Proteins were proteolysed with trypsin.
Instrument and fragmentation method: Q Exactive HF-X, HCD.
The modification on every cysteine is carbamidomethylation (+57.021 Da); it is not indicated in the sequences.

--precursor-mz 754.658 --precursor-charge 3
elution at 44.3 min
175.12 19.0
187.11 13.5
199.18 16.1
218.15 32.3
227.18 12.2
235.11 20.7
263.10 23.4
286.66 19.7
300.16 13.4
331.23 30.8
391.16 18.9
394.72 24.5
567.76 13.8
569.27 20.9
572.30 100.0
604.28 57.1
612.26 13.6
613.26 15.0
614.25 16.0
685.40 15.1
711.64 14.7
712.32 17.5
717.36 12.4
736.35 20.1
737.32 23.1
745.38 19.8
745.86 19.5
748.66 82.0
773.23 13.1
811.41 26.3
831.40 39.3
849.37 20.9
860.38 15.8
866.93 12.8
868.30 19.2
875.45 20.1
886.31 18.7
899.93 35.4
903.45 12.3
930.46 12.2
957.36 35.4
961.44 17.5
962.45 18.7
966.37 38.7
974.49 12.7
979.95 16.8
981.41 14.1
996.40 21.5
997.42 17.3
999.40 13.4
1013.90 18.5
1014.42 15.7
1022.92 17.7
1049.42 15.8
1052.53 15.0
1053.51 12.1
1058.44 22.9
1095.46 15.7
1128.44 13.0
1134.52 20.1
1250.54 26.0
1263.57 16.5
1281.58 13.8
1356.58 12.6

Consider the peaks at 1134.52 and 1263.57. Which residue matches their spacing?
For a gap of 129.05, the match is glutamate (E), with residue mass 129.04.

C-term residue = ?
Lysine, symbol K.

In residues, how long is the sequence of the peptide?
Length: 19 residues.

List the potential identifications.
E[Methyl]CCHGDLLECADDRADLAK
ID confidence: 90%

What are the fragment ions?
199.18	int. LL-CO
218.15	y2+
227.18	int. LL
300.16	int. ADL
331.23	y3+
394.72	y7++
567.76	y10++
745.38	y13++
748.66	precursor-H2O+++
773.23	b6+
831.40	y15++
868.30	b7-H2O+
886.31	b7+
899.93	y16++
903.45	y8+
957.36	b16-H2O++
966.37	b16++
974.49	y9+
979.95	y17++
999.40	b8+
1013.90	b17-H2O++
1022.92	b17++
1049.42	b18-H2O++
1058.44	b18++
1128.44	b9+
1134.52	y10+
1263.57	y11+

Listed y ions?
y2, y3, y7, y8, y9, y10, y11, y13, y15, y16 and y17.

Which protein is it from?
Albumin (ALB, P02769, Bos taurus), residues 267 to 285 (other genes whose proteins hold it: 1).